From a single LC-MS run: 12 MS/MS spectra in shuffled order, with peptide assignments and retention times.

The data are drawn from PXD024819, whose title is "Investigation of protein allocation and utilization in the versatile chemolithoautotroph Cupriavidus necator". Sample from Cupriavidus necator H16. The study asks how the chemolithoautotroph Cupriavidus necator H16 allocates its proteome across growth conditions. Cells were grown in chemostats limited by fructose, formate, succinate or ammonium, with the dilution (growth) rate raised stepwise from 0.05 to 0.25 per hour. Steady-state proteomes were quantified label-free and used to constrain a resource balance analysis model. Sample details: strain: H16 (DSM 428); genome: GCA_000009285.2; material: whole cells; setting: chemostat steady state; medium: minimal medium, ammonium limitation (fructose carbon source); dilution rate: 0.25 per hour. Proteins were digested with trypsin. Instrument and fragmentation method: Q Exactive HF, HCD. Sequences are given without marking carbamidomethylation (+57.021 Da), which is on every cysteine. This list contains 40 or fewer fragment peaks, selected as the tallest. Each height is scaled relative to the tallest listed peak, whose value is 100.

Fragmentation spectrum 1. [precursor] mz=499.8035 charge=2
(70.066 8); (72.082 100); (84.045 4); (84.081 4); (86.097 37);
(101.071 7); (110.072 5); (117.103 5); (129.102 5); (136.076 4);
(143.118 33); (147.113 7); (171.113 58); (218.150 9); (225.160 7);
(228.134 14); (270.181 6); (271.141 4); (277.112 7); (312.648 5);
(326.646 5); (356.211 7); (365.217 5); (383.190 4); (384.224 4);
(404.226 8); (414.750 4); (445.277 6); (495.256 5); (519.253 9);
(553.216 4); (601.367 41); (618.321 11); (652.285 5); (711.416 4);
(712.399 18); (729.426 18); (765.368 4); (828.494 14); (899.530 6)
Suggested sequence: VAVQGVNIAK 99%
Assigned peaks:
| m/z | ion |
|---|---|
| 147.113 | y1 |
| 218.150 | y2 |
| 445.277 | y4 |
| 601.367 | y6 |
| 729.426 | y7 |
| 365.217 | y7²⁺ |
| 828.494 | y8 |
| 414.750 | y8²⁺ |
| 899.530 | y9 |
| 171.113 | b2 |
| 270.181 | b3 |
| 129.102 | y1-H2O |
| 712.399 | y7-NH3 |
| 143.118 | a2 |
| 228.134 | VQ internal |
| 271.141 | GVN internal |
| 384.224 | VQGV internal |
| 72.082 | imm V |
| 84.045 | imm Q-NH3 |
| 84.081 | imm K-NH3 |
| 86.097 | imm L/I |
| 101.071 | imm Q |
Probably mixed in: HYHDVLIVDTAGR (3+, m/z 499.26): y4 404.226, y5 519.253, b4 553.216, y6 618.321, b5 652.285, b6 765.368
RT: 28.8 min

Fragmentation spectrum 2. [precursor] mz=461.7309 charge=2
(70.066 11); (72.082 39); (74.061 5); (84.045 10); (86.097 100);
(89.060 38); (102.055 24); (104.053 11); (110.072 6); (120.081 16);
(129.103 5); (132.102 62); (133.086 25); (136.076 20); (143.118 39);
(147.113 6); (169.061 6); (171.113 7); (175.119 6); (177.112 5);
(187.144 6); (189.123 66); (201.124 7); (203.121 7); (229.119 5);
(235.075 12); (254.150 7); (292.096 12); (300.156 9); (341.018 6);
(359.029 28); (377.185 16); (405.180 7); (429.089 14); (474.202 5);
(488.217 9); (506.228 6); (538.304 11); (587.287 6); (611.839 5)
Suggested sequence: SM[+15.9949]GITVEGL 99%
Assigned peaks:
| m/z | ion |
|---|---|
| 132.102 | y1 |
| 189.123 | y2 |
| 235.075 | b2 |
| 292.096 | b3 |
| 405.180 | b4 |
| 506.228 | b5 |
| 171.113 | y2-H2O |
| 300.156 | y3-H2O |
| 488.217 | b5-H2O |
| 587.287 | b6-H2O |
| 377.185 | a4 |
| 201.124 | TV internal |
| 229.119 | VE internal |
| 72.082 | imm V |
| 74.061 | imm T |
| 84.045 | imm E-H2O |
| 86.097 | imm L/I |
| 102.055 | imm E |
| 104.053 | imm M |
RT: 48.3 min

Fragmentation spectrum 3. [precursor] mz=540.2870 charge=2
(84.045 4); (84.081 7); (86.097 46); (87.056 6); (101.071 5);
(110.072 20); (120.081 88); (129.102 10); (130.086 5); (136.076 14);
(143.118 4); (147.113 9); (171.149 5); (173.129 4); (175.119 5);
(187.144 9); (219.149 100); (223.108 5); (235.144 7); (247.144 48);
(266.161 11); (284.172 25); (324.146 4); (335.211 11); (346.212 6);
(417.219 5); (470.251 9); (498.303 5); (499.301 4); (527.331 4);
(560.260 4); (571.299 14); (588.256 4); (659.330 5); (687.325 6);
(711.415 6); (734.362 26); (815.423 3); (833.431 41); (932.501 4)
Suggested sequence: FVVYTWHK 99%
Assigned peaks:
| m/z | ion |
|---|---|
| 147.113 | y1 |
| 284.172 | y2 |
| 470.251 | y3 |
| 571.299 | y4 |
| 734.362 | y5 |
| 833.431 | y6 |
| 417.219 | y6²⁺ |
| 932.501 | y7 |
| 247.144 | b2 |
| 346.212 | b3 |
| 129.102 | y1-H2O |
| 130.086 | y1-NH3 |
| 266.161 | y2-H2O |
| 815.423 | y6-H2O |
| 219.149 | a2 |
| 324.146 | WH internal |
| 588.256 | YTWH internal |
| 84.081 | imm K-NH3 |
| 110.072 | imm H |
| 120.081 | imm F |
| 136.076 | imm Y |
RT: 34.9 min

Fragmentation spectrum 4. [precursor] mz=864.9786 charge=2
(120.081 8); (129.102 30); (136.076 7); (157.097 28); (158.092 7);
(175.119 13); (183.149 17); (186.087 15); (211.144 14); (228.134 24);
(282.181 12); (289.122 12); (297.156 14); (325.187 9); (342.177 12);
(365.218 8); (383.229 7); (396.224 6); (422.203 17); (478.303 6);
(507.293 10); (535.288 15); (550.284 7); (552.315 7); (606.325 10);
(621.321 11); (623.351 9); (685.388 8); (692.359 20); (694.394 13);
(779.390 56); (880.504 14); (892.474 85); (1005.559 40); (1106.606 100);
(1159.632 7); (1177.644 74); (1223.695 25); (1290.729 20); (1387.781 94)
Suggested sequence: GVANPLATILSAAMMLR 99%
Assigned peaks:
| m/z | ion |
|---|---|
| 175.119 | y1 |
| 550.284 | y4 |
| 621.321 | y5 |
| 692.359 | y6 |
| 779.390 | y7 |
| 892.474 | y8 |
| 1005.559 | y9 |
| 1106.606 | y10 |
| 1177.644 | y11 |
| 1290.729 | y12 |
| 1387.781 | y13 |
| 694.394 | y13²⁺ |
| 157.097 | b2 |
| 228.134 | b3 |
| 342.177 | b4 |
| 552.315 | b6 |
| 623.351 | b7 |
| 158.092 | y1-NH3 |
| 1159.632 | y11-H2O |
| 685.388 | y13-H2O²⁺ |
| 422.203 | b5-NH3 |
| 535.288 | b6-NH3 |
| 606.325 | b7-NH3 |
| 129.102 | a2 |
| 183.149 | PL-CO internal |
| 186.087 | AN internal |
| 211.144 | PL internal |
| 282.181 | PLA internal |
| 325.187 | NPL internal |
| 383.229 | PLAT internal |
| 396.224 | ANPL internal |
RT: 82.5 min

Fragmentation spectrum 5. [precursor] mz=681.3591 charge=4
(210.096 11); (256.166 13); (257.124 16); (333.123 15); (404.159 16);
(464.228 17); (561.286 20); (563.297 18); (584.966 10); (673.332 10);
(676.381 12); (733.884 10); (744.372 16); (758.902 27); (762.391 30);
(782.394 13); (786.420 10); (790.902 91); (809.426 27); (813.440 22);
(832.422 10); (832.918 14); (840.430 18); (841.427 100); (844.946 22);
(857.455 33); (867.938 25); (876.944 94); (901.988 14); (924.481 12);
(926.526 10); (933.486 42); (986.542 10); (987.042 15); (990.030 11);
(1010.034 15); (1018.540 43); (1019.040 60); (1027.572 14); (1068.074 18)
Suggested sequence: AIANAM[+15.9949]VGLLATGGSTNHTIHLVAM[+15.9949]AR 99%
Assigned peaks:
| m/z | ion |
|---|---|
| 464.228 | y4 |
| 563.297 | y5 |
| 676.381 | y6 |
| 813.440 | y7 |
| 926.526 | y8 |
| 1027.572 | y9 |
| 733.884 | y13²⁺ |
| 762.391 | y14²⁺ |
| 790.902 | y15²⁺ |
| 841.427 | y16²⁺ |
| 561.286 | y16³⁺ |
| 876.944 | y17²⁺ |
| 584.966 | y17³⁺ |
| 933.486 | y18²⁺ |
| 990.030 | y19²⁺ |
| 1018.540 | y20²⁺ |
| 1068.074 | y21²⁺ |
| 256.166 | b3 |
| 744.372 | b8 |
| 857.455 | b9 |
| 758.902 | y15-CH4SO²⁺ |
| 782.394 | y15-NH3²⁺ |
| 809.426 | y16-CH4SO²⁺ |
| 832.422 | y16-H2O²⁺ |
| 832.918 | y16-NH3²⁺ |
| 844.946 | y17-CH4SO²⁺ |
| 867.938 | y17-H2O²⁺ |
| 924.481 | y18-H2O²⁺ |
| 986.542 | y20-CH4SO²⁺ |
| 1010.034 | y20-NH3²⁺ |
| 840.430 | b9-NH3 |
| 257.124 | ANA internal |
| 333.123 | NAM[+15.9949] internal |
| 404.159 | ANAM[+15.9949] internal |
| 987.042 | y20-CH4SO²⁺ isotope |
| 1019.040 | y20²⁺ isotope |
RT: 40.1 min

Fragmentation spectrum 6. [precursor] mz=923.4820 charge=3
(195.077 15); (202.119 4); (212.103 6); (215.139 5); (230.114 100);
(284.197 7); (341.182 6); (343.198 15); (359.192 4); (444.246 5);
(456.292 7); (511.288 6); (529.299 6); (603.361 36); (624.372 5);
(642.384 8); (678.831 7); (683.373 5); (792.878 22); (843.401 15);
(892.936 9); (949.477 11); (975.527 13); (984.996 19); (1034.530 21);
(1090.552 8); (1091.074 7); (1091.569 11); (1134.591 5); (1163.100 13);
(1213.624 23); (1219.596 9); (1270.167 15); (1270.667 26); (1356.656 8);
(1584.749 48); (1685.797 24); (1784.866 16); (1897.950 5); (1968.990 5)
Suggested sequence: TQITGSIVAIVTPMHEDGSLDFPALR 99%
Assigned peaks:
| m/z | ion |
|---|---|
| 456.292 | y4 |
| 603.361 | y5 |
| 975.527 | y9 |
| 1090.552 | y10 |
| 1219.596 | y11 |
| 1356.656 | y12 |
| 678.831 | y12²⁺ |
| 1584.749 | y14 |
| 792.878 | y14²⁺ |
| 1685.797 | y15 |
| 843.401 | y15²⁺ |
| 1784.866 | y16 |
| 892.936 | y16²⁺ |
| 1897.950 | y17 |
| 949.477 | y17²⁺ |
| 1968.990 | y18 |
| 984.996 | y18²⁺ |
| 1034.530 | y19²⁺ |
| 1091.074 | y20²⁺ |
| 1134.591 | y21²⁺ |
| 1163.100 | y22²⁺ |
| 1213.624 | y23²⁺ |
| 1270.167 | y24²⁺ |
| 230.114 | b2 |
| 343.198 | b3 |
| 444.246 | b4 |
| 212.103 | b2-H2O |
| 683.373 | b7-H2O |
| 202.119 | a2 |
| 215.139 | IT internal |
| 284.197 | IVA internal |
| 359.192 | ITGS internal |
| 1091.569 | y20²⁺ isotope |
| 1270.667 | y24²⁺ isotope |
RT: 61.0 min

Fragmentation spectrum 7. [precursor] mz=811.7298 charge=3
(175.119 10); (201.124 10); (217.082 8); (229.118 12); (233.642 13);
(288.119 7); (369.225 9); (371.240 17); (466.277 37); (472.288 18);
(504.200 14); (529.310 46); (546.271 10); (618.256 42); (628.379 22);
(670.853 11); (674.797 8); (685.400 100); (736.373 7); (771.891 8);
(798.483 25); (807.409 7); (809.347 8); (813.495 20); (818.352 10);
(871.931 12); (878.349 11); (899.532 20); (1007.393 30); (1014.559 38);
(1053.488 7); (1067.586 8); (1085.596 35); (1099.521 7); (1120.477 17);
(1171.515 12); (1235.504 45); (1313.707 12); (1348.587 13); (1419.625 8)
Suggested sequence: M[+15.9949]RELGCDEIDIADTIGVGTPVR 99%
Assigned peaks:
| m/z | ion |
|---|---|
| 175.119 | y1 |
| 371.240 | y3 |
| 472.288 | y4 |
| 529.310 | y5 |
| 628.379 | y6 |
| 685.400 | y7 |
| 798.483 | y8 |
| 899.532 | y9 |
| 1014.559 | y10 |
| 1085.596 | y11 |
| 1313.707 | y13 |
| 546.271 | b4 |
| 878.349 | b7 |
| 1007.393 | b8 |
| 504.200 | b8²⁺ |
| 1120.477 | b9 |
| 1235.504 | b10 |
| 618.256 | b10²⁺ |
| 1348.587 | b11 |
| 674.797 | b11²⁺ |
| 1419.625 | b12 |
| 818.352 | b14²⁺ |
| 1067.586 | y11-H2O |
| 809.347 | b14-H2O²⁺ |
| 201.124 | ID-CO internal |
| 217.082 | DT internal |
| 229.118 | ID internal |
| 288.119 | ADT internal |
RT: 48.0 min

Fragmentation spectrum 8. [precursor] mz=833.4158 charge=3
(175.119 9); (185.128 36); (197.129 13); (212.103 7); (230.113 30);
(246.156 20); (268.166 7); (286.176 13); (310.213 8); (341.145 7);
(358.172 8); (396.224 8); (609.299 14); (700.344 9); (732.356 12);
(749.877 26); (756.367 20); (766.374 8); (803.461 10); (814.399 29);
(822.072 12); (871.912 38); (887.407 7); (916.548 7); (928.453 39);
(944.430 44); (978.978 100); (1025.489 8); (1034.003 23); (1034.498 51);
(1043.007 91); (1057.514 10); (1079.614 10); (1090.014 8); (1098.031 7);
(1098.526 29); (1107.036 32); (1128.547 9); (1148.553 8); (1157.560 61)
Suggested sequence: ALTQQTLDEVRDALGMFSFEAR 99%
Assigned peaks:
| m/z | ion |
|---|---|
| 175.119 | y1 |
| 246.156 | y2 |
| 609.299 | y5 |
| 756.367 | y6 |
| 887.407 | y7 |
| 944.430 | y8 |
| 1057.514 | y9 |
| 1128.547 | y10 |
| 700.344 | y12²⁺ |
| 749.877 | y13²⁺ |
| 814.399 | y14²⁺ |
| 871.912 | y15²⁺ |
| 928.453 | y16²⁺ |
| 978.978 | y17²⁺ |
| 1043.007 | y18²⁺ |
| 1107.036 | y19²⁺ |
| 1157.560 | y20²⁺ |
| 185.128 | b2 |
| 286.176 | b3 |
| 358.172 | y3-NH3 |
| 1034.003 | y18-H2O²⁺ |
| 1034.498 | y18-NH3²⁺ |
| 1098.031 | y19-H2O²⁺ |
| 1098.526 | y19-NH3²⁺ |
| 1148.553 | y20-H2O²⁺ |
| 268.166 | b3-H2O |
| 396.224 | b4-H2O |
| 212.103 | TQ-H2O internal |
| 230.113 | TQ internal |
RT: 67.0 min

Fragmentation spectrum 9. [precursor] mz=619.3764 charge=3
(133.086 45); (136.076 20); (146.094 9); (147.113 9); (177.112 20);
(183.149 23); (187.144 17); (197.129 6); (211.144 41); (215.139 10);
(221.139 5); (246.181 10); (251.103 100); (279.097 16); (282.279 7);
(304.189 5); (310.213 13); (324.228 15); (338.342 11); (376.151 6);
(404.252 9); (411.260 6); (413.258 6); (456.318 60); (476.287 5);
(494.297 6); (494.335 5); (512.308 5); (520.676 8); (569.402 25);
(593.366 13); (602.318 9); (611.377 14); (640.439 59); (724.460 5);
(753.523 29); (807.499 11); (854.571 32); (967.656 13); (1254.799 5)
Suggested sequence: DYPLLSTVLTLALPLVK 99%
Assigned peaks:
| m/z | ion |
|---|---|
| 147.113 | y1 |
| 246.181 | y2 |
| 456.318 | y4 |
| 569.402 | y5 |
| 640.439 | y6 |
| 753.523 | y7 |
| 854.571 | y8 |
| 967.656 | y9 |
| 1254.799 | y12 |
| 279.097 | b2 |
| 376.151 | b3 |
| 602.318 | b5 |
| 251.103 | a2 |
| 183.149 | PL-CO internal |
| 187.144 | LT-CO internal |
| 197.129 | LT-H2O internal |
| 211.144 | PL internal |
| 215.139 | LT internal |
| 310.213 | PLV internal |
| 324.228 | PLL internal |
| 411.260 | PLLS internal |
| 512.308 | PLLST internal |
| 611.377 | PLLSTV internal |
| 136.076 | imm Y |
RT: 91.3 min

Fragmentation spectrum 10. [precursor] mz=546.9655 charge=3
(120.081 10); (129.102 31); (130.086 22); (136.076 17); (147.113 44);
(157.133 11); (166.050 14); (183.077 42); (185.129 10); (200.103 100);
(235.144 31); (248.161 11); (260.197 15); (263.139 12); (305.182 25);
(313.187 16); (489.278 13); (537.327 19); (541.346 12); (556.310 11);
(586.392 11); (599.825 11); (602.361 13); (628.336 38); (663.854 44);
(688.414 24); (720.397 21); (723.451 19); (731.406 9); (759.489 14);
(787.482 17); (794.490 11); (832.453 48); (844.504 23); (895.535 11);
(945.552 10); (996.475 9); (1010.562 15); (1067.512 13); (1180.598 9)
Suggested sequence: AQLAGSTDTAHAAALLK 99%
Assigned peaks:
| m/z | ion |
|---|---|
| 147.113 | y1 |
| 260.197 | y2 |
| 586.392 | y6 |
| 723.451 | y7 |
| 794.490 | y8 |
| 895.535 | y9 |
| 1010.562 | y10 |
| 556.310 | y11²⁺ |
| 599.825 | y12²⁺ |
| 628.336 | y13²⁺ |
| 663.854 | y14²⁺ |
| 720.397 | y15²⁺ |
| 200.103 | b2 |
| 313.187 | b3 |
| 129.102 | y1-H2O |
| 130.086 | y1-NH3 |
| 183.077 | b2-NH3 |
| 157.133 | LA-CO internal |
| 185.129 | LA internal |
RT: 31.9 min

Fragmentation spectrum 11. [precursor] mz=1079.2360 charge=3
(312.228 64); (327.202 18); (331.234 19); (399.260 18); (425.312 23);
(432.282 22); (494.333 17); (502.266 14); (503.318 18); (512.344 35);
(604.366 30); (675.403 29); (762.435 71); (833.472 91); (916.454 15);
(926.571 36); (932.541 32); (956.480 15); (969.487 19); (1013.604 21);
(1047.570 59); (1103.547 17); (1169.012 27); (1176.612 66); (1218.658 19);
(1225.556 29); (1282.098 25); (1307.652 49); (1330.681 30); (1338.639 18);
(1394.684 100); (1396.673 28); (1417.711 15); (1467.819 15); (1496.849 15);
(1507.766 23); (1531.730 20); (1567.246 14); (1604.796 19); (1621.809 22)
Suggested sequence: VVLLSPLGFSPTGQAFNLSMEDVASATATALK 99%
Assigned peaks:
| m/z | ion |
|---|---|
| 331.234 | y3 |
| 432.282 | y4 |
| 503.318 | y5 |
| 604.366 | y6 |
| 675.403 | y7 |
| 762.435 | y8 |
| 833.472 | y9 |
| 932.541 | y10 |
| 1047.570 | y11 |
| 1176.612 | y12 |
| 1307.652 | y13 |
| 1394.684 | y14 |
| 1507.766 | y15 |
| 1621.809 | y16 |
| 312.228 | b3 |
| 425.312 | b4 |
| 512.344 | b5 |
| 926.571 | b9 |
| 1013.604 | b10 |
| 1467.819 | b15 |
| 1604.796 | y16-NH3 |
| 1103.547 | y22-NH3²⁺ |
| 494.333 | b5-H2O |
| 502.266 | PLGFS internal |
RT: 75.7 min

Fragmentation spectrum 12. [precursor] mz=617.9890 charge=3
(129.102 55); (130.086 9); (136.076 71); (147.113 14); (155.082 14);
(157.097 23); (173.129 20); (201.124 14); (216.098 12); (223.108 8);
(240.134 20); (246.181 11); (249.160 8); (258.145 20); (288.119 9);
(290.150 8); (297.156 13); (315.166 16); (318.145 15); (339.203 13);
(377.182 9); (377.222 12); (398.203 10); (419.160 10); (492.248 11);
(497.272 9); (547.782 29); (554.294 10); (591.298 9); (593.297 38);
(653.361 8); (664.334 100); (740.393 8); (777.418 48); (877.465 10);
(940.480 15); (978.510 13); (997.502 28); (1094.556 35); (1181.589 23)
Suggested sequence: GVTVNTVSPGYIATDMVK 99%
Assigned peaks:
| m/z | ion |
|---|---|
| 147.113 | y1 |
| 246.181 | y2 |
| 377.222 | y3 |
| 492.248 | y4 |
| 593.297 | y5 |
| 297.156 | y5²⁺ |
| 664.334 | y6 |
| 777.418 | y7 |
| 940.480 | y8 |
| 997.502 | y9 |
| 1094.556 | y10 |
| 547.782 | y10²⁺ |
| 1181.589 | y11 |
| 591.298 | y11²⁺ |
| 157.097 | b2 |
| 258.145 | b3 |
| 130.086 | y1-NH3 |
| 240.134 | b3-H2O |
| 339.203 | b4-H2O |
| 554.294 | b6-H2O |
| 653.361 | b7-H2O |
| 740.393 | b8-H2O |
| 129.102 | a2 |
| 155.082 | PG internal |
| 173.129 | VT-CO internal |
| 201.124 | VT internal |
| 216.098 | NT internal |
| 288.119 | ATD internal |
| 315.166 | TVN internal |
| 318.145 | PGY internal |
| 419.160 | ATDM internal |
| 136.076 | imm Y |
RT: 46.8 min